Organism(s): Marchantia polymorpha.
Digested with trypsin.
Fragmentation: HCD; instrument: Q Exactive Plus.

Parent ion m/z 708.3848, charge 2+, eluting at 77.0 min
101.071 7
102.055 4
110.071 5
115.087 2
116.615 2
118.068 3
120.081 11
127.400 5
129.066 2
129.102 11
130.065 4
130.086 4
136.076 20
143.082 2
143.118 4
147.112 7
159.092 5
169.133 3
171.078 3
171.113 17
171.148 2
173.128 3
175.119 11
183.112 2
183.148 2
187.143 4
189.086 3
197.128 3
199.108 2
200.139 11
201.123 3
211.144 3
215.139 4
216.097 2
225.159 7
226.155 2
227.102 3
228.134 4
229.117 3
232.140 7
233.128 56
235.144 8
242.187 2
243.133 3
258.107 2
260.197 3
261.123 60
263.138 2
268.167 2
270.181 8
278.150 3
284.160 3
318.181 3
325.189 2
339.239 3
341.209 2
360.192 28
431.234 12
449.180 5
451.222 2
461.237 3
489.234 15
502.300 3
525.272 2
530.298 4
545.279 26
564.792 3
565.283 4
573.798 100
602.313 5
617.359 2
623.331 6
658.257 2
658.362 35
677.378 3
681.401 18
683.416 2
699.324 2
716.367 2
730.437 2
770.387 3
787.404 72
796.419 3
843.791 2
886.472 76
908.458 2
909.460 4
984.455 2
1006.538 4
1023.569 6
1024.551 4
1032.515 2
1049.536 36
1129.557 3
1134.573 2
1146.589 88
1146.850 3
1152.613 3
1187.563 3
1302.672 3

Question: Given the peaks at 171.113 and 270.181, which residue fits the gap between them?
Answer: Gap 99.068: valine (V), residue mass 99.068.

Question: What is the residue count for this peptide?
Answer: Peptide length = 13 residues.

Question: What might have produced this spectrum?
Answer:
1. LGVPYVELNAQGR, confident

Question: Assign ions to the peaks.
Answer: 101.071 [imm(Q)], 102.055 [imm(E)], 136.076 [imm(Y)], 143.118 [a_2], 169.133 [internal VP-CO], 171.113 [b_2], 175.119 [y_1], 197.128 [internal VP], 200.139 [internal LN-CO], 201.123 [internal VE-CO], 215.139 [internal EL-CO], 228.134 [internal LN], 229.117 [internal VE], 232.140 [y_2], 233.128 [internal PY-CO], 235.144 [internal YV-CO], 242.187 [a_3], 243.133 [internal EL], 261.123 [internal PY], 263.138 [internal YV], 270.181 [b_3], 360.192 [internal VPY], 431.234 [y_4], 489.234 [internal PYVE], 502.300 [a_5], 525.272 [y_9^2], 530.298 [b_5], 545.279 [y_5], 564.792 [y_10-H2O^2], 565.283 [y_10-NH3^2], 573.798 [y_10^2], 602.313 [internal PYVEL], 623.331 [y_11^2], 658.362 [y_6], 787.404 [y_7], 886.472 [y_8], 1032.515 [y_9-NH3], 1049.536 [y_9], 1129.557 [y_10-NH3], 1146.589 [y_10], 1302.672 [y_12]

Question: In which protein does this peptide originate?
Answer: Intron-binding protein aquarius (AXG93_1952s1110, A0A176WNA2), residues 1262 to 1274; it is shared, with other genes numbering 1.

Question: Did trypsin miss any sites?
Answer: No site was missed.